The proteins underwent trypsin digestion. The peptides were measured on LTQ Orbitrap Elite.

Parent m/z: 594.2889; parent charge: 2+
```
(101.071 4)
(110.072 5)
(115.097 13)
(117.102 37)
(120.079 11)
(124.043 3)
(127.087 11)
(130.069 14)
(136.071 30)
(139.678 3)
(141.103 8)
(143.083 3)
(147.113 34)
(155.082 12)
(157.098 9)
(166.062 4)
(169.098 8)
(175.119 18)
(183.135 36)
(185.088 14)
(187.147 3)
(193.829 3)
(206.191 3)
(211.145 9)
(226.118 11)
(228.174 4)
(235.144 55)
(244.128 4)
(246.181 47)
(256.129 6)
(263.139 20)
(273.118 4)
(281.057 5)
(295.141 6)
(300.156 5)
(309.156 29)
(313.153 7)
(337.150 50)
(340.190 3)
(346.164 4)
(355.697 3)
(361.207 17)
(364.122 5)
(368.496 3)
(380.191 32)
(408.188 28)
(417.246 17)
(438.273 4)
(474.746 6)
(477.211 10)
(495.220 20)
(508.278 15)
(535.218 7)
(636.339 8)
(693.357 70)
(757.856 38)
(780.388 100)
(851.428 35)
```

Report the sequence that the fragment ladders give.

Since the precursor at m/z 594.2889 has charge 2+, its neutral mass is 1186.563 Da.

Take water plus a proton (19.018) as the start and read the y series from the C-terminus:
y1 147.113: +128.095 = K
y2 246.181: +99.068 = V
y3 361.207: +115.026 = D
y4 508.278: +147.071 = F
y5 636.339: +128.061 = Q
y6 693.357: +57.018 = G
y7 780.388: +87.031 = S
y8 851.428: +71.040 = A
Delta (MH+ - last y): 336.14 = residues not identified by this step

b ions in order from the N-terminus, measured from a proton (1.007):
b(n) 337.150: +336.143 = residues not identified by this step
b(n) 408.188: +71.038 = A
b(n) 495.220: +87.032 = S

Sequence with mass gaps: <gap 336.143>ASGQFDVK.

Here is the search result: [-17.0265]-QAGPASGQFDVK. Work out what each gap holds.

[-17.0265]-QAGP weighs 336.143, for the gap of 336.143.
Peptide mass: 1186.562 Da (calculated).

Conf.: very strong, 99%
Peak identities: Q immonium = 101.071, F immonium = 120.079, PA-CO internal = 141.103, y1 = 147.113, a2 = 155.082, PA internal = 169.098, AGP internal = 226.118, y2 = 246.181, PAS internal = 256.129, SGQ internal = 273.118, a4 = 309.156, GPAS internal = 313.153, b4 = 337.150, y3 = 361.207, a5 = 380.191, b5 = 408.188, y9++ = 474.746, b6-H2O = 477.211, b6 = 495.220, y4 = 508.278, b7-NH3 = 535.218, y5 = 636.339, y6 = 693.357, y7 = 780.388, y8 = 851.428